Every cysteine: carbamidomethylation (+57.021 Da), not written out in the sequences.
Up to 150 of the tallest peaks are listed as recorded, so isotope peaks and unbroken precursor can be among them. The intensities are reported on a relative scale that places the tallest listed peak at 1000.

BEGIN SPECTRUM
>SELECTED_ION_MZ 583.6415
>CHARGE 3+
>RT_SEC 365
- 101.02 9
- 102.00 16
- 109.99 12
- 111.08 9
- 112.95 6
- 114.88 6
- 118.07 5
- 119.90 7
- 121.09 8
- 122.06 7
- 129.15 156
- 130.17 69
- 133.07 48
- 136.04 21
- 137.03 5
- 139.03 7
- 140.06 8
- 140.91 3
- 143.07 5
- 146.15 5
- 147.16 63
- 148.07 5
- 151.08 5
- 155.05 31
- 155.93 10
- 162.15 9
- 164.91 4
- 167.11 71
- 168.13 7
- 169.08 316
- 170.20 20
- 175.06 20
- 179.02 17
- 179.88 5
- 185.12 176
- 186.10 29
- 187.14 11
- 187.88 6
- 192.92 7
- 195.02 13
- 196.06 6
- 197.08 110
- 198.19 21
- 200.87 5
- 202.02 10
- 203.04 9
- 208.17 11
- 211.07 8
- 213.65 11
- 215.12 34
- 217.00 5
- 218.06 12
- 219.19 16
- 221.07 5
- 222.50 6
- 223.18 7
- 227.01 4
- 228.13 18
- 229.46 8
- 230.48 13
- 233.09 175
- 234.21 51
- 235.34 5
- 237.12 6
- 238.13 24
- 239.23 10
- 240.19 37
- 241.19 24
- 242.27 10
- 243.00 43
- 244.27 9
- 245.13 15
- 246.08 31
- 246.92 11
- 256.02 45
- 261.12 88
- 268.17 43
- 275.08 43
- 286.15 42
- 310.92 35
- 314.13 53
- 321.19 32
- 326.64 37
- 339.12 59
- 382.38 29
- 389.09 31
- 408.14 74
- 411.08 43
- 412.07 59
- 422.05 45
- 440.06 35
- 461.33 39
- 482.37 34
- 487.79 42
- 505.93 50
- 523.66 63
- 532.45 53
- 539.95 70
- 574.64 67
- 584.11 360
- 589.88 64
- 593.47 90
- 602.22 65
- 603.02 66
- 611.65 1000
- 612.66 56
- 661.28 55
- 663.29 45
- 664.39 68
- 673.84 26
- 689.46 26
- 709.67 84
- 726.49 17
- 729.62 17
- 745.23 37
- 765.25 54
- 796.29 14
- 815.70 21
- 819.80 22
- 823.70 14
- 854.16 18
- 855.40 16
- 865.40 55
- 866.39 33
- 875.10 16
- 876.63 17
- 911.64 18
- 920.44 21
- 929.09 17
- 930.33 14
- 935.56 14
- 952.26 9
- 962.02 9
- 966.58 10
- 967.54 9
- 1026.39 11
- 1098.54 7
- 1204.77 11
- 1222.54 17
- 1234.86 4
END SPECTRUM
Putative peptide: EMAPVPGTTTTTTSVKK (high)
PTMs: none | Cleavages seen: 8 of 16 | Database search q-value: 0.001 | Order not fixed by the main ion series: E1-M2, P4-V5, P6-T9, S14-V15
Ions assigned:
* 129.15 = y1-H2O
* 147.16 = y1
* 233.09 = a2
* 261.12 = b2
* 275.08 = y2
* 314.13 = b3-H2O
* 461.33 = y4
* 611.65 = y12 2+
* 663.29 = y6
* 664.39 = b7-H2O
* 709.67 = y14 2+
* 865.40 = y8

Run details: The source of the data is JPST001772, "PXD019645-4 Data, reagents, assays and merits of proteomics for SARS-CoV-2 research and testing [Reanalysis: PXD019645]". Proteins were digested with trypsin. Tandem mass spectra were obtained on Orbitrap Fusion Lumos. The fragment scans are low resolution (about ±0.5 m/z).